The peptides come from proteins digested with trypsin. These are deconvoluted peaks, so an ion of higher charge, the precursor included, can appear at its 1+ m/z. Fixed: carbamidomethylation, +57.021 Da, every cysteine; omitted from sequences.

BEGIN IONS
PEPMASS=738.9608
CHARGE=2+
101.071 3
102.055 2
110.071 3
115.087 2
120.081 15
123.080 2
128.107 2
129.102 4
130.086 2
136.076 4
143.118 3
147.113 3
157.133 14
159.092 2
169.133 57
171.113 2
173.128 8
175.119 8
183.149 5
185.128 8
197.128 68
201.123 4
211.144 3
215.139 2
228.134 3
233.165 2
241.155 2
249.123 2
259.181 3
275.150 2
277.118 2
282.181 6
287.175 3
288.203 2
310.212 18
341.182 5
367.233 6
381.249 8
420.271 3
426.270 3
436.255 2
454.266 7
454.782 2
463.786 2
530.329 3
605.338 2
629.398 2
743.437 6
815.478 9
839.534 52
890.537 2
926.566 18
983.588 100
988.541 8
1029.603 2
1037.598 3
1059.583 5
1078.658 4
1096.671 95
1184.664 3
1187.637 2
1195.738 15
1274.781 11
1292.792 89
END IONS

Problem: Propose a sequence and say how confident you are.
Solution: AIPVIGSPLVELLR
Estimated probability: 0.99
Alternative assignments: none close

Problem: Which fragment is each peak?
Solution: 983.59 y9+, 1096.67 y10+, 1292.79 y12+, 197.13 internal-PV, 169.13 internal-PV-CO, 839.53 y7+, 926.57 y8+, 310.21 internal-IPV, 1195.74 y11+, 157.13 a2+, 1274.78 y12-H2O+, 381.25 b4+, 185.13 b2+, 175.12 y1+, 454.27 internal-PVIGS, 282.18 b3+, 367.23 internal-PVIG, 183.15 internal-IP-CO, 1078.66 y10-H2O+, 211.14 internal-IP, 420.27 y7++, 530.33 y4+, 143.12 internal-IG-CO, 463.79 y8++, 102.06 imm(E), 171.11 internal-IG, 629.40 y5+, 288.20 y2+, 454.78 y8-H2O++

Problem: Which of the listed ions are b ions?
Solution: b2, b3 and b4.

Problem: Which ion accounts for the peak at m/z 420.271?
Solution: The annotation at m/z 420.271 is y7++, which stands for the last 7 residues (PLVELLR), charge 2+.